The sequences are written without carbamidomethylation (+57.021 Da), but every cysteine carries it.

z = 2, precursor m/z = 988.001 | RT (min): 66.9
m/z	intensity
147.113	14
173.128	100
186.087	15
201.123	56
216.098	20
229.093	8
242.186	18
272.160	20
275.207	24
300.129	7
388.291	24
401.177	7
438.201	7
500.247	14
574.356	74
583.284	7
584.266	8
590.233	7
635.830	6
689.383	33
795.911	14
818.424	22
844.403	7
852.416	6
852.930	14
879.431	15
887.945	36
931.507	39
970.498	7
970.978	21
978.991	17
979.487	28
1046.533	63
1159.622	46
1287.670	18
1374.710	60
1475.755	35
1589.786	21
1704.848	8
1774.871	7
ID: SIANNTSQLDLEDGELKK (prob. 0.99)
PTMs: none; Chemical formula: C82H139N23O33; Calculated monoisotopic mass: 1973.9906 Da; Bonds covered: 15 of 17; Precursor neutral mass: 1973.987 Da; Residues the ladder does not order: S1-I2, G14-E15
Fragment matches:
147.113	14	y1
173.128	100	a2
186.087	15	int. AN
201.123	56	b2
216.098	20	int. NT
229.093	8	int. NN
242.186	18	int. LK
272.160	20	b3
275.207	24	y2
300.129	7	int. ANN
388.291	24	y3
401.177	7	int. ANNT
438.201	7	unassigned
500.247	14	b5
574.356	74	y5
583.284	7	b6-18
584.266	8	b6-17
590.233	7	unassigned
635.830	6	y11-17^2
689.383	33	y6
795.911	14	unassigned
818.424	22	y7
844.403	7	unassigned
852.416	6	y15^2
852.930	14	unassigned
879.431	15	y16-17^2
887.945	36	y16^2
931.507	39	y8
970.498	7	unassigned
970.978	21	unassigned
978.991	17	precursor-18^2
979.487	28	precursor-17^2
1046.533	63	y9
1159.622	46	y10
1287.670	18	y11
1374.710	60	y12
1475.755	35	y13
1589.786	21	y14
1704.848	8	unassigned
1774.871	7	y16

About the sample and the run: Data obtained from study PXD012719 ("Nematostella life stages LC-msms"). Sampled organism(s): Nematostella vectensis. Protease: trypsin. The fragmentation method was HCD, and the measurements were made on Q Exactive.